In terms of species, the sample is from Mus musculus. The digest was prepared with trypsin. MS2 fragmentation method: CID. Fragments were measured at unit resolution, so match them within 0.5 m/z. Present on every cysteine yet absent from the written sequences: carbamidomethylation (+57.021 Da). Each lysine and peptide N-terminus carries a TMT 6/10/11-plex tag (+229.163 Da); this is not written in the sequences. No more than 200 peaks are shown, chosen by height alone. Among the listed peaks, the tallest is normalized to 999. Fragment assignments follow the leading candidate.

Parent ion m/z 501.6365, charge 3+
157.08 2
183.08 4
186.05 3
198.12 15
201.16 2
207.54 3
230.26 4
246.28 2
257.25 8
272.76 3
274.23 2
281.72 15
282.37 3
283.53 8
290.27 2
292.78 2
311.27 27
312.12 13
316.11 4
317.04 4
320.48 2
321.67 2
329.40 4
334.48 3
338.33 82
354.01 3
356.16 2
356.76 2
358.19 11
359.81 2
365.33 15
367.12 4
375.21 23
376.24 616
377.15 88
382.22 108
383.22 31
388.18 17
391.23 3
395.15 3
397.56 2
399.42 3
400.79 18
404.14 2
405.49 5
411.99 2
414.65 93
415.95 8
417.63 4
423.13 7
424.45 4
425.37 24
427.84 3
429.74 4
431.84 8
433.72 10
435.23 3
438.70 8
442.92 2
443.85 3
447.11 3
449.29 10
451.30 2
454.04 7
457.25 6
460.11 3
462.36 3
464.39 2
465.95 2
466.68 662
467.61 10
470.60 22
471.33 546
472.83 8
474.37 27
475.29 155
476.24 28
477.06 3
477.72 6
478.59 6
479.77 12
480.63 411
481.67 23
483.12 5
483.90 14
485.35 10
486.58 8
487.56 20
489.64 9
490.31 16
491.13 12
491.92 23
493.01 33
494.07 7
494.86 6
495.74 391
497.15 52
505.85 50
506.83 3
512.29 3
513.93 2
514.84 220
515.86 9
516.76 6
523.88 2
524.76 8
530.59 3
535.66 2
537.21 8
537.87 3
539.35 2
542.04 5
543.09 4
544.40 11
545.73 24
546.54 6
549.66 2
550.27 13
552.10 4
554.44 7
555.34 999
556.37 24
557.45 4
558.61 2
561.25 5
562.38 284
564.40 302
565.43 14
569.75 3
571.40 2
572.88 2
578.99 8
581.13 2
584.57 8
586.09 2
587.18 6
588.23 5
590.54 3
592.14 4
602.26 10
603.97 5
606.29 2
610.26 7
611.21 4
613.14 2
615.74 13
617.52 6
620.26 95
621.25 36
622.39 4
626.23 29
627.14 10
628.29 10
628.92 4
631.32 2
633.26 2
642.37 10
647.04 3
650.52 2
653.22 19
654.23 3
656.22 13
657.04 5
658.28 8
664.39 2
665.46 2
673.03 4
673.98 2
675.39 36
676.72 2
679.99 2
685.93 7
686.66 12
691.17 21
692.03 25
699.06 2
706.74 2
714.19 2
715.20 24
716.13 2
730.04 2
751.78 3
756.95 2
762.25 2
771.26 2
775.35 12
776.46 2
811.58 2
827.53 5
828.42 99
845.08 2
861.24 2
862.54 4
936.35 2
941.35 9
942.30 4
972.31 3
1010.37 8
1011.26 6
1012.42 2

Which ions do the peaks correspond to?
{"376.24": "y1", "475.29": "y2", "562.38": "y3", "675.39": "y4", "338.33": "y4++", "480.63": "y7++", "715.20": "b5", "828.42": "b6", "414.65": "b6++", "471.33": "b7++", "514.84": "b8++", "564.40": "b9++", "505.85": "b8-H2O++", "555.34": "b9-H2O++", "495.74": "precursor-H2O+++", "377.15": "y1 isotope", "476.24": "y2 isotope", "716.13": "b5 isotope"}

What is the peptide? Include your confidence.
  QGQDGLLSVK | 0.99

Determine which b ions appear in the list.
b5, b6, b7, b8 and b9.